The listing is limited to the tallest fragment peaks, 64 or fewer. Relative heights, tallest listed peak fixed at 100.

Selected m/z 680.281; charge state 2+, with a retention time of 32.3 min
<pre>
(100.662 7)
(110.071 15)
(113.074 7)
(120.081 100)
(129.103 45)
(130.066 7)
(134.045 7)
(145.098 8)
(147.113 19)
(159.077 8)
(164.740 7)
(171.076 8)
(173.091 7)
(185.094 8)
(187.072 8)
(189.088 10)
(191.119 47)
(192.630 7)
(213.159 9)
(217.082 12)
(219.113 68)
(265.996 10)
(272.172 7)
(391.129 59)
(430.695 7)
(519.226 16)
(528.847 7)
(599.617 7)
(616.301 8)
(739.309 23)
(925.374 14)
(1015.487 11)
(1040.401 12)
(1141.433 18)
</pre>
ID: FATDGEGYKPC[+57.0215]D (confidence 0.99)
Calculated monoisotopic mass: 1358.5449 Da
Share of listed intensity explained: 65%
Bonds covered: 7 of 11
Organism: Mus musculus
Measured neutral mass: 1358.547 Da
Specificity: one end was not made by the enzyme
Stretches of unproven order: F1-A2, G5-E6, G7-Y8, P10-C11
What each peak is:
  134.045 y1 +D
  391.129 y3 +PC[+57.0215]
  519.226 y4 +K
  739.309 y6 +GY
  925.374 y8 +GE
  1040.401 y9 +D
  219.113 b2 +FA
  191.119 a2
  145.098 internal-AT-CO
  159.077 internal-GE-CO
  173.091 internal-AT
  187.072 internal-GE
  189.088 internal-TD-CO
  217.082 internal-TD
  120.081 immonium F

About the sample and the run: The specimen is from Mus musculus. Sample details: material: brain tryptic digest; dose: 100 ng peptide injected. The digestion used trypsin. For these measurements the instrument was Q Exactive and fragmentation was done by HCD.